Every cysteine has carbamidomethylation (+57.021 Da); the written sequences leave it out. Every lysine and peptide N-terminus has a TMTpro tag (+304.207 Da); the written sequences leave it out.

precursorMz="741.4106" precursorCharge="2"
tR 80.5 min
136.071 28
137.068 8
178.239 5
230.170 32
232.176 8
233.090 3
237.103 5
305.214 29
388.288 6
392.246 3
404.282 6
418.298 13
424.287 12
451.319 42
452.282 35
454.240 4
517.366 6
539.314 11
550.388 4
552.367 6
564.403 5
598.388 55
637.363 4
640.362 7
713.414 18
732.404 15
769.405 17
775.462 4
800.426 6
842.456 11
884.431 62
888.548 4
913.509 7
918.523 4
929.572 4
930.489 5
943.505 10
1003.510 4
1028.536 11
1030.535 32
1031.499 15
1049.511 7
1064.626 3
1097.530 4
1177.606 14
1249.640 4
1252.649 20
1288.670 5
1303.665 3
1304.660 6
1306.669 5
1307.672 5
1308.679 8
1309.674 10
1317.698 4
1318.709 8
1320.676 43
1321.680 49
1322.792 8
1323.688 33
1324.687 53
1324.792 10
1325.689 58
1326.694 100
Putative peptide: FSTEDFK, 99%
Theoretical neutral mass: 1480.8059 Da
Explained intensity: 36%
Backbone bonds with an ion: 6 of 6
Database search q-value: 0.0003
From protein: Autophagy-related protein 2 homolog B (ATG2B, Q96BY7)
Taxon: Homo sapiens
Residues whose order the peaks leave open: none
Fragment annotation: 305.21 [tag ion], 424.29 [a1], 451.32 [y1], 452.28 [b1], 539.31 [b2], 598.39 [y2], 640.36 [b3], 713.41 [y3], 732.40 [precursor-H2O++], 769.41 [b4], 842.46 [y4], 884.43 [b5], 943.51 [y5], 1003.51 [a6], 1030.54 [y6], 1031.50 [b6]

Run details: Sample origin: Homo sapiens. The sample: strain: GSC456; material: glioblastoma stem cells; health: glioblastoma; fraction: 04. The protease used was trypsin. Fragmentation: HCD; instrument: Orbitrap Fusion Lumos.